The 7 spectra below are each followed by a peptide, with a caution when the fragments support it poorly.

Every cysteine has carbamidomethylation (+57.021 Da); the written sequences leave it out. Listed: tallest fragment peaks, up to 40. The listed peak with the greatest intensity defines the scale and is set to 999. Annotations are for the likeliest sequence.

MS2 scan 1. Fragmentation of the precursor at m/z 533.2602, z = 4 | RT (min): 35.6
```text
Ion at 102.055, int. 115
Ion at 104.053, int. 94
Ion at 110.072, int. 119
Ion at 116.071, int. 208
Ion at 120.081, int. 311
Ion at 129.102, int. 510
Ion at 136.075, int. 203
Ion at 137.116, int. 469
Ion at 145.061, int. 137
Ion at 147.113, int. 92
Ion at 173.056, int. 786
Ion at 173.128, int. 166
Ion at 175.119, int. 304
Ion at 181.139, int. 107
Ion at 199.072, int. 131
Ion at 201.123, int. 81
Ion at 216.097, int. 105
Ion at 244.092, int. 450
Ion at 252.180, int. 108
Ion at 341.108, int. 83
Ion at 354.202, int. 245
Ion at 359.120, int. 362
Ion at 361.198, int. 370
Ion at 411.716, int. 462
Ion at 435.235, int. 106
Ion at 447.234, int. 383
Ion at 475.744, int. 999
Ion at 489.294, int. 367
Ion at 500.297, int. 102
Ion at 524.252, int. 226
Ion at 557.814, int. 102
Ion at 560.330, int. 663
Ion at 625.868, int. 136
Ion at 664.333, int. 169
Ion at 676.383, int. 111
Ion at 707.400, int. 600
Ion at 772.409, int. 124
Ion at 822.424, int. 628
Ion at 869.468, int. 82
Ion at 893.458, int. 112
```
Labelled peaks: {"y1 +R": 175.119, "y2 +W": 361.198, "y3 +K": 489.294, "y4 +A": 560.330, "y5 +F": 707.400, "y5++": 354.202, "y6 +D": 822.424, "y6++": 411.716, "y7 +A": 893.458, "y7++": 447.234, "y8++ +G": 475.744, "b8-H2O++": 524.252, "a1": 102.055, "internal DG-CO": 145.061, "internal DG": 173.056, "internal DGA": 244.092, "internal DGAD": 359.120, "imm F": 120.081, "imm Y": 136.075}
Best candidate: ERCAQ(deam)YKKDGADFAKWR (prob. 85%); or ERCAQYKKDGADFAKWR as its M+1 isotope (prob. 10%)
Either deamidation, or the instrument picked a heavier isotope.

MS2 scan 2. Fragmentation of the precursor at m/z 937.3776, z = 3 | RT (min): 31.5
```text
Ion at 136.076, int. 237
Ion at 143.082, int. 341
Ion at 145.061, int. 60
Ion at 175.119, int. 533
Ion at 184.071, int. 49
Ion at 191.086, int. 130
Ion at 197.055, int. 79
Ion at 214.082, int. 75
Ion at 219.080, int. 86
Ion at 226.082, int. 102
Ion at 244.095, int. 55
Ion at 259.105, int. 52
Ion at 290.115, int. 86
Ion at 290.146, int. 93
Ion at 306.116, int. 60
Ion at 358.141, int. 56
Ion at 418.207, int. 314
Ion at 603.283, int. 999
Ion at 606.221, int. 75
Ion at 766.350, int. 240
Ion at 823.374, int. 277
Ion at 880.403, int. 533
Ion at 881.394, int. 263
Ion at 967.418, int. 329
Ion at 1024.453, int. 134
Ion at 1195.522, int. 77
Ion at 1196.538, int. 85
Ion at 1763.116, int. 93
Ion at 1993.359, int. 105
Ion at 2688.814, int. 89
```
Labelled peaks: {"y1 +R": 175.119, "y2 +D": 290.146, "y3 +Q": 418.207, "y5 +GQ": 603.283, "y6 +Y": 766.350, "y7 +G": 823.374, "y8 +G": 880.403, "y9 +S": 967.418, "y10 +G": 1024.453, "y13 +GGG": 1195.522, "b2 +SM": 219.080, "b3 +S": 306.116, "a2": 191.086, "internal SG": 145.061, "internal QD": 244.095, "internal SGGG": 259.105, "imm Y": 136.076}
Best candidate: SMSSGGGSGGGYGNQDQSGGGGSGGYGQQDR as its M+1 isotope (prob. 90%)

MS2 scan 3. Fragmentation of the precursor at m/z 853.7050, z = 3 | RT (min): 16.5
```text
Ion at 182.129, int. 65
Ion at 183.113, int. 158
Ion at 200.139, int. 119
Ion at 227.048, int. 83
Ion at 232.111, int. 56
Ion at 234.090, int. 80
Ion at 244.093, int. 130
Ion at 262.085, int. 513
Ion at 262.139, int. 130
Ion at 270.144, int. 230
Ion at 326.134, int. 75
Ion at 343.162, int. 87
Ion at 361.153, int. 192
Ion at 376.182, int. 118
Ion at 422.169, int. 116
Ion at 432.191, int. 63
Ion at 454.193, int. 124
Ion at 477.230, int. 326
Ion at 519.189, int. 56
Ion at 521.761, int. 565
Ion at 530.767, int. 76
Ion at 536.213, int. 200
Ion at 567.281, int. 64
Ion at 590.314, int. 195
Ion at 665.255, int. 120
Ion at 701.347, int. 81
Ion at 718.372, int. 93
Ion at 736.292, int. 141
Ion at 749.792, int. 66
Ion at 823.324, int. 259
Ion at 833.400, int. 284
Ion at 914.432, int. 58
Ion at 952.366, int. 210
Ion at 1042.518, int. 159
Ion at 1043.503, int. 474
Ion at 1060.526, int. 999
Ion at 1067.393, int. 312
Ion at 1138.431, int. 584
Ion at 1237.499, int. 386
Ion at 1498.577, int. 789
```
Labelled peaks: {"y2 +DK": 262.139, "y3 +C": 422.169, "y4 +N": 536.213, "y5 +E": 665.255, "y6 +A": 736.292, "y7 +S": 823.324, "y8 +E": 952.366, "y9 +D": 1067.393, "y10 +A": 1138.431, "y11 +V": 1237.499, "y13 +TC": 1498.577, "y13++": 749.792, "y4-NH3": 519.189, "internal AK": 200.139, "internal TC-CO": 234.090, "internal NE": 244.093, "internal TC": 262.085, "internal NEV": 343.162, "internal TCV": 361.153, "internal TCVA": 432.191, "internal VTEF": 477.230}
Best candidate: (carb)-VNEVTEFAKTCVADESAENCDK (prob. 50%); or VNEVTEFAK(carb)TCVADESAENCDK (prob. 45%)
The peaks do not settle the modification site.

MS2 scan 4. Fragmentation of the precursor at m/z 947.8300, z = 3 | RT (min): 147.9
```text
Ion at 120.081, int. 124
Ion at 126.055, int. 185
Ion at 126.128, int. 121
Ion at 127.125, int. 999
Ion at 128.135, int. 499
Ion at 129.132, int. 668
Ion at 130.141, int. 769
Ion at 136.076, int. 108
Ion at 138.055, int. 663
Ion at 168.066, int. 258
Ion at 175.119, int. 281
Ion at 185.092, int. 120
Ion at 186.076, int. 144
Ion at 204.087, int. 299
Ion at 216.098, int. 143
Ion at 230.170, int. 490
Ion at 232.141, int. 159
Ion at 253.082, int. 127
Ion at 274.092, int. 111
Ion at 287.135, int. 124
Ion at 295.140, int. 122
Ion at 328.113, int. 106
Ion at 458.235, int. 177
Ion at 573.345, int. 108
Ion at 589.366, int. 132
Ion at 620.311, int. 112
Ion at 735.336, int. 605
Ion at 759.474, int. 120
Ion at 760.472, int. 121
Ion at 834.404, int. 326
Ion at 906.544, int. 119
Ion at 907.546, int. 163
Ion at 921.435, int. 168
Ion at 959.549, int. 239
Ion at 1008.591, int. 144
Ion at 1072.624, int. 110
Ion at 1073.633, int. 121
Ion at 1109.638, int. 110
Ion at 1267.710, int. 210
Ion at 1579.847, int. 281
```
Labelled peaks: {"y1 +R": 175.119, "y5": 589.366, "y7 +AV": 759.474, "y8 +F": 906.544, "imm F": 120.081, "imm Y": 136.076}
Best candidate: KYLTWASRQEPSQGTTTFAVTSILR (prob. 60%)

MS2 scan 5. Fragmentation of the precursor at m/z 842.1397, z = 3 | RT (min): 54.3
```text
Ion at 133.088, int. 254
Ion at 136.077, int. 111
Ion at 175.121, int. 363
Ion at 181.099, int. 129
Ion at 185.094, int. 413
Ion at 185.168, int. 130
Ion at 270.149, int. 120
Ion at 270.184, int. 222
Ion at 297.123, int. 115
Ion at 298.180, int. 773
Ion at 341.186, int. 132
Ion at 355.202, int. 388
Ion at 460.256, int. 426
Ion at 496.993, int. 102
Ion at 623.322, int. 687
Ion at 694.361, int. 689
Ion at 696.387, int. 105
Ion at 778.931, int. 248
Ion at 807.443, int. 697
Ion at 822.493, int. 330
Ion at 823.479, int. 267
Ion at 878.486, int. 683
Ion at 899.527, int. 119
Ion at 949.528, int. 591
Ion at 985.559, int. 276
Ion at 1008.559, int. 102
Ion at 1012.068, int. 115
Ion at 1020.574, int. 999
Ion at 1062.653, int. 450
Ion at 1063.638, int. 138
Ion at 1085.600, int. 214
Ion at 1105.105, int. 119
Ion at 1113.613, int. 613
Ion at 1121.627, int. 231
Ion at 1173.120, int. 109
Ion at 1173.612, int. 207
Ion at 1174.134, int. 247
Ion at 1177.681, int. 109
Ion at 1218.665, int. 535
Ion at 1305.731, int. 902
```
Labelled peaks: {"y1 +R": 175.121, "y4 +GLD": 460.256, "y5 +Y": 623.322, "y6 +A": 694.361, "y7 +I": 807.443, "y8 +A": 878.486, "y9 +A": 949.528, "y10 +A": 1020.574, "y12 +PT": 1218.665, "y20++": 1085.600, "internal PTA": 270.149, "internal PTAA": 341.186, "imm Y": 136.077}
Best candidate: IAGLNVLRIINEPTAAAIAYGLDR (prob. 90%)

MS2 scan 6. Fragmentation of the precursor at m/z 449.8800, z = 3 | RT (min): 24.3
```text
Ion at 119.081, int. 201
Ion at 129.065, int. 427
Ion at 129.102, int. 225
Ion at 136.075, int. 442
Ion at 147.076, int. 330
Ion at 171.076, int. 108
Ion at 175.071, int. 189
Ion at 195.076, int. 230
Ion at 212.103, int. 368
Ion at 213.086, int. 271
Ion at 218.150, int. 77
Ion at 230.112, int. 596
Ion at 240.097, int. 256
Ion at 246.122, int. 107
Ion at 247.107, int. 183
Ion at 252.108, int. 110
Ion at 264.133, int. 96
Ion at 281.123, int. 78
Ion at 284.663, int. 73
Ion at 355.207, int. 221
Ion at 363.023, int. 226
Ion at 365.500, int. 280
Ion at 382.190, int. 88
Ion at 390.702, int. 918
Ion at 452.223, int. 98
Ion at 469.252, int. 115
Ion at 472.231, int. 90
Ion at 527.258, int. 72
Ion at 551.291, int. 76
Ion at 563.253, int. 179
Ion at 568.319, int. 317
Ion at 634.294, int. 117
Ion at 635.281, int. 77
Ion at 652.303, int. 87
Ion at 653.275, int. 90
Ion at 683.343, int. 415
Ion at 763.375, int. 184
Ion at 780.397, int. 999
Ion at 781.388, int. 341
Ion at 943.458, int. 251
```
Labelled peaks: {"y2 +AK": 218.150, "y3 +H": 355.207, "y4 +N": 469.252, "y5 +V": 568.319, "y5++": 284.663, "y6 +D": 683.343, "y7 +P": 780.397, "y7++": 390.702, "y8 +Y": 943.458, "y8++": 472.231, "b2 +SS": 175.071, "y1-H2O": 129.102, "y4-NH3": 452.223, "y5-NH3": 551.291, "y7-NH3": 763.375, "y7-NH3++": 382.190, "y9-H2O++": 527.258, "a2": 147.076, "internal TQ-H2O": 212.103, "internal PD": 213.086, "internal TQ": 230.112, "internal NH": 252.108, "internal PDVNH": 563.253, "internal PDVNHA": 634.294, "imm Y": 136.075}
Best candidate: SSTQYPDVNHAK as its M+1 isotope (prob. 90%)

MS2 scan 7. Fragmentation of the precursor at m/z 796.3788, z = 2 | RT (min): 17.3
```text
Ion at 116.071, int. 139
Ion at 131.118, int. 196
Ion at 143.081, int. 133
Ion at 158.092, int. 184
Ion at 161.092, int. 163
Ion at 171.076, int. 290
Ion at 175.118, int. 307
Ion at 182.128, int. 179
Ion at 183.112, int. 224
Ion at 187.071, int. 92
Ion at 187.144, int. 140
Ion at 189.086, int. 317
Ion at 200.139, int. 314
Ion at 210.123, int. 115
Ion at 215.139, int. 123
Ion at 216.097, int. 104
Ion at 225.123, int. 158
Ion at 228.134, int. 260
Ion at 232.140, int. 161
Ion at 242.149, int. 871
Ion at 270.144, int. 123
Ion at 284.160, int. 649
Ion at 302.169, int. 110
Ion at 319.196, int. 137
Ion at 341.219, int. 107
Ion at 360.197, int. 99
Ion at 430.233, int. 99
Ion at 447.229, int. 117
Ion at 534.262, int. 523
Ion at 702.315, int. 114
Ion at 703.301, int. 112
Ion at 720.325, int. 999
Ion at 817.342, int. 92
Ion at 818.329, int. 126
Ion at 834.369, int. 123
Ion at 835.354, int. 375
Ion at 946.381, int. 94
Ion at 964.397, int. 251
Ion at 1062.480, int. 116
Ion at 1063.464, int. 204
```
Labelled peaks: {"y1 +R": 175.118, "y2 +G": 232.140, "y3 +Q": 360.197, "y4 +S": 447.229, "y5 +S": 534.262, "y7 +GE": 720.325, "y8 +N(deam)": 835.354, "y9 +E": 964.397, "y10 +V": 1063.464, "b2 +ST": 189.086, "b3 +I": 302.169, "b4 +Q": 430.233, "y1-NH3": 158.092, "y7-H2O": 702.315, "y7-NH3": 703.301, "y8-H2O": 817.342, "y8-NH3": 818.329, "y9-H2O": 946.381, "b2-H2O": 171.076, "b3-H2O": 284.160, "a2": 161.092, "internal GE": 187.071, "internal TI-CO": 187.144, "internal QV-CO": 200.139, "internal TI": 215.139, "internal SQ": 216.097, "internal QV": 228.134, "internal IQ": 242.149, "internal IQV": 341.219}
Best candidate: STIQVVEN(deam)GESSQGR (prob. 99%)

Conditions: Taxonomy: Homo sapiens. The fragments were produced by HCD.